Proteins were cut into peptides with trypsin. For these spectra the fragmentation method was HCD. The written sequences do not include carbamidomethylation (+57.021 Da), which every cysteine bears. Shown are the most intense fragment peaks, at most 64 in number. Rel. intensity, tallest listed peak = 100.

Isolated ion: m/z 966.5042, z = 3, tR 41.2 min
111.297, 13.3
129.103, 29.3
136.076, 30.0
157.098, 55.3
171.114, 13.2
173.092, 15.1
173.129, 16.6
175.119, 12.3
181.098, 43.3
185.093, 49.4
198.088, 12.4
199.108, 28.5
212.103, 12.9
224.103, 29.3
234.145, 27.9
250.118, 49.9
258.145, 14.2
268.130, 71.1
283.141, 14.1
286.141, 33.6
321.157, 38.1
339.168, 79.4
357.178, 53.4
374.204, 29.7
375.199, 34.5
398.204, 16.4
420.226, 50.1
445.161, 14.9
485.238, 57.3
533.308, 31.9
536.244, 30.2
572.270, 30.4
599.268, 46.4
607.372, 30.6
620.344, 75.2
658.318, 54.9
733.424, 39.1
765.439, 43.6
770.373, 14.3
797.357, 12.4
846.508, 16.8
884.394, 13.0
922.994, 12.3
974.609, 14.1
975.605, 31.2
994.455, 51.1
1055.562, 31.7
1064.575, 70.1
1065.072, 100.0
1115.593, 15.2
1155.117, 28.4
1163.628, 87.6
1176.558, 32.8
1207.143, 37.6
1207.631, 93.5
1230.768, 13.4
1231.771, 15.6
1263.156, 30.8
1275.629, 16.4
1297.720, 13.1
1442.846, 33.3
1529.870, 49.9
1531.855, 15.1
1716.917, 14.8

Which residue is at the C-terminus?
K = lysine.

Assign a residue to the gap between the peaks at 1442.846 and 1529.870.
Difference 87.024, in line with serine (S) (residue mass 87.032).

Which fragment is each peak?
mz,ion
234.15,y2 +SK
420.23,y3 +W
533.31,y4 +L
620.34,y5 +S
733.42,y6 +I
846.51,y7 +I
974.61,y8 +K
1230.77,y10 +QK
1442.85,y12 +PD
1529.87,y13 +S
765.44,y13(2+)
922.99,y16(2+) +EAD
1064.58,y19(2+) +PSV
1163.63,y21(2+) +PT
1207.14,y22(2+) +S
185.09,b2 +SP
286.14,b3 +T
357.18,b4 +A
485.24,b5 +Q
572.27,b6 +S
770.37,b8 +PT
129.10,y1-H2O
607.37,y10-NH3(2+)
1055.56,y19-H2O(2+)
1155.12,y21-NH3(2+)
268.13,b3-H2O
339.17,b4-H2O
157.10,a2
258.15,a3
171.11,PT-CO internal
173.09,TA internal
181.10,PT-H2O internal
199.11,PT internal
398.20,PTAQ internal
599.27,PSVEAD internal
1065.07,y19(2+) M+1
1231.77,y10 M+1

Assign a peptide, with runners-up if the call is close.
1) SPTAQSPTPSVEADSPDQKKIISLWSK (99%)